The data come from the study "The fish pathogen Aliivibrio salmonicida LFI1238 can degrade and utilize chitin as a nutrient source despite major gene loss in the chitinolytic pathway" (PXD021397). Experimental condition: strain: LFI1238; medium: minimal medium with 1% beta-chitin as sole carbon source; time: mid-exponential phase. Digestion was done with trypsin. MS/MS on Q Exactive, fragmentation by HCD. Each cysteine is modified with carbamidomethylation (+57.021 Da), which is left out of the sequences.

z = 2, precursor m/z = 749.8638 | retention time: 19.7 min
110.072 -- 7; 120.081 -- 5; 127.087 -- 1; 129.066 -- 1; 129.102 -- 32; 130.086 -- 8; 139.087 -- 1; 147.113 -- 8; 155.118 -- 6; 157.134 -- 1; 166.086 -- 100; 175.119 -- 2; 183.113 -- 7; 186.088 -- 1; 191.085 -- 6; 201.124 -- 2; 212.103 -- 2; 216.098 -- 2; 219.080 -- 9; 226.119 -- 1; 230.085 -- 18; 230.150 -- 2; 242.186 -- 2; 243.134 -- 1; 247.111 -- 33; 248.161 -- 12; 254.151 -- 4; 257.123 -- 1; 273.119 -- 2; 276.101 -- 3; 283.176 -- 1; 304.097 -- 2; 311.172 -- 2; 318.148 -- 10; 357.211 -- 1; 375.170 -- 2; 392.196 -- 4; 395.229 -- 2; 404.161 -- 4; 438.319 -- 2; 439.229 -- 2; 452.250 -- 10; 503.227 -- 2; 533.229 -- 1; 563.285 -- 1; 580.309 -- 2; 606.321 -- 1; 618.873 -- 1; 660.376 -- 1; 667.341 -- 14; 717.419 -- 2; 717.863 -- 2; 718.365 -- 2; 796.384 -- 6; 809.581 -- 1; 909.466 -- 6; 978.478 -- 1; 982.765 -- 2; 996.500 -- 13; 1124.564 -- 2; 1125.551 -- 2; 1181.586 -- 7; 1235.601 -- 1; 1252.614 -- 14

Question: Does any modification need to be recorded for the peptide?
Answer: Yes. Present: oxidation on M2.

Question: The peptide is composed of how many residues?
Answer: 14 residues.

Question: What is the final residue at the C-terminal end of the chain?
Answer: K (lysine).

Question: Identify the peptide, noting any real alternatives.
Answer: VM[+15.9949]AGQSLESQGFTK (confident)

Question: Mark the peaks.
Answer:
mz,ion
120.081,Imm-F
129.102,y(1)-H2O
130.086,y(1)-NH3
147.113,y(1)
183.113,b(2)-CH4SO
230.150,y(2)-H2O
247.111,b(2)
248.161,y(2)
254.151,b(3)-CH4SO
257.123,int(AGQ)
273.119,int(GQS)
276.101,int(M[+15.9949]AG)
311.172,b(4)-CH4SO
318.148,b(3)
375.170,b(4)
395.229,y(3)
404.161,int(M[+15.9949]AGQ)
439.229,b(5)-CH4SO
452.250,y(4)
503.227,b(5)
563.285,y(5)-NH3
580.309,y(5)
667.341,y(6)
717.863,p-CH4SO++
718.365,p-CH4SO++ isotope
796.384,y(7)
909.466,y(8)
996.500,y(9)
1124.564,y(10)
1181.586,y(11)
1235.601,y(12)-NH3
1252.614,y(12)

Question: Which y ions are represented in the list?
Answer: y1, y2, y3, y4, y5, y6, y7, y8, y9, y10, y11 and y12.

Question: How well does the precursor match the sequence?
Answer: Calculation gives m/z 749.8639, hence an error of -0.2 ppm.